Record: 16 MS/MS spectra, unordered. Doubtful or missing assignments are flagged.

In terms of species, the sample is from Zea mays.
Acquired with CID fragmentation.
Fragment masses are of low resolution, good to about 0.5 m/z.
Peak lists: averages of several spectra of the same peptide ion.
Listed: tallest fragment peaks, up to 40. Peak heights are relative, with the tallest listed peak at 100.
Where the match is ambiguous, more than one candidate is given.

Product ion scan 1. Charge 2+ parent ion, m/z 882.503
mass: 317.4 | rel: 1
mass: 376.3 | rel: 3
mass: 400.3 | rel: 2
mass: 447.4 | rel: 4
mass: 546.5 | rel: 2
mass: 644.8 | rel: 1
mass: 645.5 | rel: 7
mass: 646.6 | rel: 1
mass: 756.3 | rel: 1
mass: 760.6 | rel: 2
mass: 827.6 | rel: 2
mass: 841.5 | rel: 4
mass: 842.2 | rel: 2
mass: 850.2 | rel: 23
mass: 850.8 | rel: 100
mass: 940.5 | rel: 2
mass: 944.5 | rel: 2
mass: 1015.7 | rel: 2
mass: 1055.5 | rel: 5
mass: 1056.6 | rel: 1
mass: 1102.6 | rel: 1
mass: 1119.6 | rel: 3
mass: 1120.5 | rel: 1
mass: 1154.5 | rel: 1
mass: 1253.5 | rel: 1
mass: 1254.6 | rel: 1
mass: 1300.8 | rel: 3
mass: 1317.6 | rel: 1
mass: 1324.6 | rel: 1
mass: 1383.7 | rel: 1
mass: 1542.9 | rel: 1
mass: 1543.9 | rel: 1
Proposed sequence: [+229.1629]-SM[+15.9949]PTSAALDVVAK[+229.1629]
Certainty: 0.90
Stretches of unproven order: S1-M2, P3-A6, A7-L8
Fragment matches: 376.3 -> y1, 447.4 -> y2, 546.5 -> y3, 645.5 -> y4, 646.6 -> y4 iso1, 760.6 -> y5, 944.5 -> y7, 1119.6 -> b9, 1120.5 -> b9 iso1, 1300.8 -> y11

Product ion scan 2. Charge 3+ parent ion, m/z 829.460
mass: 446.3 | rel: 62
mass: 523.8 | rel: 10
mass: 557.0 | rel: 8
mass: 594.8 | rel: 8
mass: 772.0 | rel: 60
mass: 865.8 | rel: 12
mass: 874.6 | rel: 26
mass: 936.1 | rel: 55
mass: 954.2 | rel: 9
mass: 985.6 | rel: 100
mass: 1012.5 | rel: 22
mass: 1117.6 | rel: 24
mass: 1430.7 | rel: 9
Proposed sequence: [+229.1629]-STLTDSLVAAAGIIAQEVAGDVR
Certainty: 0.60
Fragment matches: 446.3 -> y4, 523.8 -> b8 2+, 594.8 -> b10 2+, 772.0 -> b14 2+, 936.1 -> b17 2+, 985.6 -> b18 2+, 1012.5 -> b19-H2O 2+ or b19-NH3 2+, 1117.6 -> b9

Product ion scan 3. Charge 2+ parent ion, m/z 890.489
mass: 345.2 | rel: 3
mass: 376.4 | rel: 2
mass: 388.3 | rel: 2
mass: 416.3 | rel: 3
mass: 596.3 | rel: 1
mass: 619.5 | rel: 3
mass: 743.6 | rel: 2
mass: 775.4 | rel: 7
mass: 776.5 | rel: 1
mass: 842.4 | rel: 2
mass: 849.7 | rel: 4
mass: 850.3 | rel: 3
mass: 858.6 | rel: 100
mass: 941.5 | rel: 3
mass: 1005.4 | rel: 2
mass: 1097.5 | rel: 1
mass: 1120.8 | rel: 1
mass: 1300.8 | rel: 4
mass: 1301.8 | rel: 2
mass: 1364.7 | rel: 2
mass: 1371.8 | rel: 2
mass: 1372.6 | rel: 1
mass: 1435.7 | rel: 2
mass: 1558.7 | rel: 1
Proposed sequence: [+229.1629]-DAPM[+15.9949]FVVGVNEK[+229.1629]
Certainty: 0.90
Stretches of unproven order: P3-V7, G8-V9, N10-E11
Fragment matches: 345.2 -> b1, 376.4 -> y1, 388.3 -> a2, 416.3 -> b2, 619.5 -> y3, 775.4 -> y5, 776.5 -> y5 iso1, 1435.7 -> y11

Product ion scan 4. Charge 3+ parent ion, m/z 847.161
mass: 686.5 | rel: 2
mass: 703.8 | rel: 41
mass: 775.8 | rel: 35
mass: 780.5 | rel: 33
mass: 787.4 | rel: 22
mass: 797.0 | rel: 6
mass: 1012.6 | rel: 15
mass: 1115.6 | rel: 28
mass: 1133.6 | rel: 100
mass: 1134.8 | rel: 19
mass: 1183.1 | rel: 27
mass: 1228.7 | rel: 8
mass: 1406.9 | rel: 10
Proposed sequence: [+229.1629]-LNLPILPTTTIGSFPQTVELR
Certainty: 0.60
Fragment matches: 703.8 -> b11 2+, 775.8 -> y14 2+ or b13 2+, 780.5 -> b5, 1012.6 -> b17 2+, 1115.6 -> y10-H2O, 1133.6 -> y10, 1134.8 -> y10 iso1, 1183.1 -> b20 2+, 1228.7 -> y11-H2O, 1406.9 -> b11

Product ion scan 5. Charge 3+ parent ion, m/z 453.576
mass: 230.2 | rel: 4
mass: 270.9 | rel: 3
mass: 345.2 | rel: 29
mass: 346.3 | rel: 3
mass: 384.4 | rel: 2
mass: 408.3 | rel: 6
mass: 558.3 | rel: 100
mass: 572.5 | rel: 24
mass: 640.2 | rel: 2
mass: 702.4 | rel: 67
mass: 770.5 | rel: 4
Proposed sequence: [+229.1629]-DIIMVDHMR
Certainty: 0.90
Stretches of unproven order: I2-M4, D6-R9
Fragment matches: 270.9 -> y4-H2O 2+, 345.2 -> b1, 558.3 -> y4, 702.4 -> b4, 770.5 -> y6-H2O

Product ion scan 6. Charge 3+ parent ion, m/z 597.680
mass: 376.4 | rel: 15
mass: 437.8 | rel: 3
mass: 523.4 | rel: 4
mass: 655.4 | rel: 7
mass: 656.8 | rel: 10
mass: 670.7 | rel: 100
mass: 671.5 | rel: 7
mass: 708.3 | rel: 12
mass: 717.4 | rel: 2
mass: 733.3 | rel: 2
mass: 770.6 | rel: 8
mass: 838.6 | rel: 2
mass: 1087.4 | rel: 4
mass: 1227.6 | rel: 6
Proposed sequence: [+229.1629]-GILAADESTGTIGK[+229.1629]
Certainty: 0.90
Stretches of unproven order: G1-A5, E7-T9, G10-G13
Fragment matches: 376.4 -> y1, 437.8 -> y7-H2O 2+, 655.4 -> b5, 670.7 -> b12-H2O 2+, 708.3 -> b13 2+, 770.6 -> b6, 1087.4 -> b9, 1227.6 -> b11-H2O

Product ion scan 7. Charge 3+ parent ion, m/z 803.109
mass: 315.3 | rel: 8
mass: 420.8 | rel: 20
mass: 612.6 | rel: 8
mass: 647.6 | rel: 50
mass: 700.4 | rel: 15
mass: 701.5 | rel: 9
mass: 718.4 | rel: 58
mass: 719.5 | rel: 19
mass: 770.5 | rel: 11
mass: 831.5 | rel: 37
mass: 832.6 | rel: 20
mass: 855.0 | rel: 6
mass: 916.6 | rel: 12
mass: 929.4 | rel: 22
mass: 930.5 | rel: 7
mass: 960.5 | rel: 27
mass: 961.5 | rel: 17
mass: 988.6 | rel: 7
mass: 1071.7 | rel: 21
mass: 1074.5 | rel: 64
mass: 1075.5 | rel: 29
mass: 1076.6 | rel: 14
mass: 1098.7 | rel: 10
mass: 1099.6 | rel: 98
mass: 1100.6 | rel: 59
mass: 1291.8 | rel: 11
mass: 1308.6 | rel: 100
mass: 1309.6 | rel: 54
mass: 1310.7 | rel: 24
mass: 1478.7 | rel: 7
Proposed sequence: [+229.1629]-IPLFSAAGLPHNEIAAQIC[+57.0215]R
Certainty: 0.90
Stretches of unproven order: I1-F4, S5-A7, G8-L9, P10-H11, Q17-R20
Fragment matches: 315.3 -> a1, 647.6 -> y5, 700.4 -> b4, 701.5 -> b4 iso1, 718.4 -> y6, 719.5 -> y6 iso1, 770.5 -> b5-NH3, 831.5 -> y7, 832.6 -> y7 iso1, 916.6 -> b16 2+, 929.4 -> b7, 930.5 -> b7 iso1, 960.5 -> y8, 961.5 -> y8 iso1, 1071.7 -> a9, 1074.5 -> y9, 1075.5 -> y9 iso1, 1099.6 -> b9, 1100.6 -> b9 iso1, 1308.6 -> y11, 1309.6 -> y11 iso1, 1478.7 -> y13

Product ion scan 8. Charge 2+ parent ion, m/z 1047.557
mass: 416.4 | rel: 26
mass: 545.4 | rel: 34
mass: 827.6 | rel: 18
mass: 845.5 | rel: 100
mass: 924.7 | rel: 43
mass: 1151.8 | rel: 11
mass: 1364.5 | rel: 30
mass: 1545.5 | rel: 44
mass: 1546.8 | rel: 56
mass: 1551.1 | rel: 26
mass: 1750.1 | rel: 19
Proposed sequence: [+229.1629]-DAEGQDVLLFIDNIFR
Certainty: 0.90
Stretches of unproven order: G4-D6, V7-L9, F10-R16
Fragment matches: 416.4 -> b2, 545.4 -> b3, 827.6 -> b6-H2O, 845.5 -> b6, 924.7 -> y7, 1750.1 -> y15

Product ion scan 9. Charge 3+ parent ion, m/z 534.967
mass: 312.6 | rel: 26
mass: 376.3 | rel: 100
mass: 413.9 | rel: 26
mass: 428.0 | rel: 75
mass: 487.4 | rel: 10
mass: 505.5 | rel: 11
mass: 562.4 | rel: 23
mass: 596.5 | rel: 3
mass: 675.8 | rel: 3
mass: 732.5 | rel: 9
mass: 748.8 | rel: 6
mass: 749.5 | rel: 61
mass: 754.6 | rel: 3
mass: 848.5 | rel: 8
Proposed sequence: [+229.1629]-HTGVMVGMGQK[+229.1629]
Certainty: 0.90
Stretches of unproven order: H1-V4, G7-Q10
Fragment matches: 312.6 -> b4 2+, 376.3 -> y1, 428.0 -> b6 2+, 487.4 -> y2-NH3, 596.5 -> a4, 732.5 -> y5-NH3, 749.5 -> y5, 848.5 -> y6

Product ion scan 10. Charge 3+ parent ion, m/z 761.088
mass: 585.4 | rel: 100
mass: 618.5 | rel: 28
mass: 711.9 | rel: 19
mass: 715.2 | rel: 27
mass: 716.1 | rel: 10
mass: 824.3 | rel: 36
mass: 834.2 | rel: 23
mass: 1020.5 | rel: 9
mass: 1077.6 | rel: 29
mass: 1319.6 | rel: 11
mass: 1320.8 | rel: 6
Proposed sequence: [+229.1629]-EILHIQGGQC[+57.0215]GNQIGAK[+229.1629]
Certainty: 0.90
Stretches of unproven order: E1-L3, H4-G7, Q9-G11, N12-K17
Fragment matches: 585.4 -> b3, 711.9 -> b11 2+, 824.3 -> b13-H2O 2+ or b13-NH3 2+, 1020.5 -> b7, 1077.6 -> b8

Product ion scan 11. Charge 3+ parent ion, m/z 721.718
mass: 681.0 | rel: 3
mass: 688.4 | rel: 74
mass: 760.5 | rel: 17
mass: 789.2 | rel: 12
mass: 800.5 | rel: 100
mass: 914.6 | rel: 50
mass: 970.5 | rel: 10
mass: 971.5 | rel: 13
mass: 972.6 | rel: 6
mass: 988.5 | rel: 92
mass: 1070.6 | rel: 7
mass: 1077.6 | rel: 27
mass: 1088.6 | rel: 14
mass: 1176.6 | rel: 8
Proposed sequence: [+229.1629]-LASLADLYVNDAFGTAHR
Certainty: 0.60
Fragment matches: 688.4 -> y6, 800.5 -> b6, 970.5 -> y9-H2O, 971.5 -> y9-NH3, 972.6 -> y9-NH3 iso1, 988.5 -> y9, 1070.6 -> y10-NH3

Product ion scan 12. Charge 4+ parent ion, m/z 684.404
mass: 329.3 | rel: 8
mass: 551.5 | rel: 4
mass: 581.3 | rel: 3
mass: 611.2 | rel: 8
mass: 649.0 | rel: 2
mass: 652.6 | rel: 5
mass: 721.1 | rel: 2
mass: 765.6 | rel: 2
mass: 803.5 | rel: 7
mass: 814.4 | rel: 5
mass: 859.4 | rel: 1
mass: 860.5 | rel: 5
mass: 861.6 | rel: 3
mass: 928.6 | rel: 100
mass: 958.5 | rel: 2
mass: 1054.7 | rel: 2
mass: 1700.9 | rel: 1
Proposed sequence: [+229.1629]-TVFIIGATNRPDIIDPALLRPGR
Certainty: 0.90
Stretches of unproven order: T1-I5, A7-D12, I14-D15, P16-R20, P21-R23
Fragment matches: 329.3 -> y3, 581.3 -> y5-NH3, 611.2 -> y11 2+, 765.6 -> y7-NH3, 803.5 -> b5, 814.4 -> b13 2+, 860.5 -> b6, 928.6 -> b15 2+

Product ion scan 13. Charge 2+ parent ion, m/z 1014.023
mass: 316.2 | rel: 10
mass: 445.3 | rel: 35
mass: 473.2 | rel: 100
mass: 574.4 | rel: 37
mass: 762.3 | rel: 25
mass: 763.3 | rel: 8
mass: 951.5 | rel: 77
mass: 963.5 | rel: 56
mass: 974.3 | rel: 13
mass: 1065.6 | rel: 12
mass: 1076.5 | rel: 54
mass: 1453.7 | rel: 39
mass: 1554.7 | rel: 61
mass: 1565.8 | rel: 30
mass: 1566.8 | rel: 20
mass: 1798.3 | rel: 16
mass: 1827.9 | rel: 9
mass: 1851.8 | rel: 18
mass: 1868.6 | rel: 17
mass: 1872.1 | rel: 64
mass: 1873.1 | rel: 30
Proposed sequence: [+229.1629]-GGETSTNSIASIFAWTR
Certainty: 0.90
Stretches of unproven order: G1-E3, S5-T6, N7-S8, A10-A14, W15-R17
Fragment matches: 316.2 -> a2, 445.3 -> a3, 473.2 -> b3, 574.4 -> b4, 762.3 -> b6, 763.3 -> b6 iso1, 951.5 -> y8, 963.5 -> b8, 1076.5 -> b9, 1453.7 -> y13, 1554.7 -> y14, 1565.8 -> b14, 1566.8 -> b14 iso1

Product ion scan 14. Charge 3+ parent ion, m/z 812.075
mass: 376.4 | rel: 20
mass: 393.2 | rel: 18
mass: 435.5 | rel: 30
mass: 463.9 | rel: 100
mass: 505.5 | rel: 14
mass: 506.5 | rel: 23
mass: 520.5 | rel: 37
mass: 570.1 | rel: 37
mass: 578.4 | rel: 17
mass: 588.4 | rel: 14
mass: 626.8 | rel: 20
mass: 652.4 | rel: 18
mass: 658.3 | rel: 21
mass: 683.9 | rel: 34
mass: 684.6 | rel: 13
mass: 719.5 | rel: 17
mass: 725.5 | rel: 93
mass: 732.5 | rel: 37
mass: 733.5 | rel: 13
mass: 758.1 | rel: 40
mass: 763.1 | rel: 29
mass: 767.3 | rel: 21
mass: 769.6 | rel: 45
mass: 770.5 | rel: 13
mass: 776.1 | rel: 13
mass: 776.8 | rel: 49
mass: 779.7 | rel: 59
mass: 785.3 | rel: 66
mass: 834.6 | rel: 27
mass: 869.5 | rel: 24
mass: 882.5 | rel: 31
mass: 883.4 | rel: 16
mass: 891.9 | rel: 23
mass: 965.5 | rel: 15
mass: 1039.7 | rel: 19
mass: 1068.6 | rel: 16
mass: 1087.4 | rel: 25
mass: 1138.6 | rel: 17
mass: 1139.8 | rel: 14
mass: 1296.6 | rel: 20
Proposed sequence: [+229.1629]-YPIEHGIVNNWDDM[+15.9949]EK[+229.1629]
Certainty: 0.99
Stretches of unproven order: P2-E4
Fragment matches: 376.4 -> y1, 393.2 -> b1, 435.5 -> b5 2+, 463.9 -> b6 2+, 520.5 -> b7 2+, 570.1 -> b8 2+, 626.8 -> b9 2+, 652.4 -> y3, 683.9 -> b10 2+, 732.5 -> b4, 733.5 -> b4 iso1, 767.3 -> y4, 776.8 -> b11 2+, 834.6 -> b12 2+, 869.5 -> b5, 882.5 -> y5, 883.4 -> y5 iso1, 891.9 -> b13 2+, 965.5 -> b14 2+, 1039.7 -> b7, 1068.6 -> y6, 1138.6 -> b8, 1139.8 -> b8 iso1, 1296.6 -> y8

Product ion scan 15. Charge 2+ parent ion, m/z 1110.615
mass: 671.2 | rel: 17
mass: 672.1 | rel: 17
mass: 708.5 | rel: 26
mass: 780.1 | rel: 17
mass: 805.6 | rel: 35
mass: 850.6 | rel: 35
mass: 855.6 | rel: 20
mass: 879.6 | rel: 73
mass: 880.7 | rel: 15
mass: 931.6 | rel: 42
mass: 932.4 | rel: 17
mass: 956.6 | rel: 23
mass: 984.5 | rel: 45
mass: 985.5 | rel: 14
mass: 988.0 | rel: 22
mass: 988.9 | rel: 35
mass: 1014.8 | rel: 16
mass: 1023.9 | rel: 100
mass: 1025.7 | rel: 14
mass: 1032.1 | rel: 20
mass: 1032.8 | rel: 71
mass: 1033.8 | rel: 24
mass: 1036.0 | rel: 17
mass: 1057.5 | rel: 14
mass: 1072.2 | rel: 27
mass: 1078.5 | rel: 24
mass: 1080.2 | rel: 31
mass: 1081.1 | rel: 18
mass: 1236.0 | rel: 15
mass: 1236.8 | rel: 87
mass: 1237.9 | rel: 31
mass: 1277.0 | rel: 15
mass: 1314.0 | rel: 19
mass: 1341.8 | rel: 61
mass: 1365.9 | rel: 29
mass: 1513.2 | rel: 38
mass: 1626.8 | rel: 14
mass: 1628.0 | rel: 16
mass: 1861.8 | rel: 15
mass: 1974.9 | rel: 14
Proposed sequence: [+229.1629]-SNYNFEK[+229.1629]PFLYLAR
Certainty: 0.99
Stretches of unproven order: S1-N4, P8-Y11, L12-A13
Fragment matches: 708.5 -> b4, 855.6 -> b5, 879.6 -> y7, 880.7 -> y7 iso1, 931.6 -> b11 2+, 956.6 -> a6, 984.5 -> b6, 985.5 -> b6 iso1, 1023.9 -> b13 2+, 1236.8 -> y8, 1237.9 -> y8 iso1, 1341.8 -> b7, 1365.9 -> y9

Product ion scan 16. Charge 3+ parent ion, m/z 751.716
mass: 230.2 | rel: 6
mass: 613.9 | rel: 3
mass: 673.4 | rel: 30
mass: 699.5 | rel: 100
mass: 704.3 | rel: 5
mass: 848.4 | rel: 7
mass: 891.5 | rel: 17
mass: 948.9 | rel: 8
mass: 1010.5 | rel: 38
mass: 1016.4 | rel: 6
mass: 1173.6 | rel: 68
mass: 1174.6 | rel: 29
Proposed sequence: [+229.1629]-GALVEFYAPWC[+57.0215]GHC[+57.0215]K[+229.1629]
Certainty: 0.90
Stretches of unproven order: G1-A2, V4-E5, Y7-A8, P9-G12, H13-K15
Fragment matches: 613.9 -> y8-H2O 2+, 673.4 -> y3, 699.5 -> b5, 704.3 -> y9 2+, 891.5 -> y12 2+, 948.9 -> y13 2+, 1173.6 -> y7, 1174.6 -> y7 iso1